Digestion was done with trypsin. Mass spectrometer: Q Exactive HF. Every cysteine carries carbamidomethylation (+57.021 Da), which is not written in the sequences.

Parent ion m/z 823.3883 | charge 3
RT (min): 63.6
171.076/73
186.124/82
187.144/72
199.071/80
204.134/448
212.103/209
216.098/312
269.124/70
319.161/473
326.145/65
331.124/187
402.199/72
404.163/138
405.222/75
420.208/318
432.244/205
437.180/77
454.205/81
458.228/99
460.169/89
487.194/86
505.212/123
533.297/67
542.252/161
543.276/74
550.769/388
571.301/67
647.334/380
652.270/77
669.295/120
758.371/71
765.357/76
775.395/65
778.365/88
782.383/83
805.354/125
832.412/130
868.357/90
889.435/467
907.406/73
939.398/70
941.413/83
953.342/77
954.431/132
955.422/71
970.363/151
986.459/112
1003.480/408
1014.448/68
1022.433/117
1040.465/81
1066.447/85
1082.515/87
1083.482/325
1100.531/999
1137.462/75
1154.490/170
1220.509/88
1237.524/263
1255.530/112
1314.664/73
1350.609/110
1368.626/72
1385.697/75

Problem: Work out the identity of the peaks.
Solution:
b2-NH3 199.071
internal PN 212.103
b2 216.098
internal PNG 269.124
y3 319.161
internal PNGG 326.145
b3 331.124
y4 432.244
internal PNGGQ 454.205
b4 460.169
y11-NH3++ 542.252
y5-NH3 543.276
y11++ 550.769
y6 647.334
y7-NH3 758.371
y7 775.395
y8 832.412
y9 889.435
b8-NH3 953.342
b8 970.363
y10-NH3 986.459
y10 1003.480
y11-H2O 1082.515
y11 1100.531
b10-NH3 1137.462
b10 1154.490
b11-H2O 1237.524
b11 1255.530
y13 1314.664
b12-H2O 1350.609
b12 1368.626
y14 1385.697

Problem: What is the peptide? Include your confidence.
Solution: TNDEMNQHLATLPNGGQSQLGDK (98%)

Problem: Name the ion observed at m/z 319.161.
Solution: Peak m/z 319.161 -> y3: the last 3 residues (GDK), charge 1+.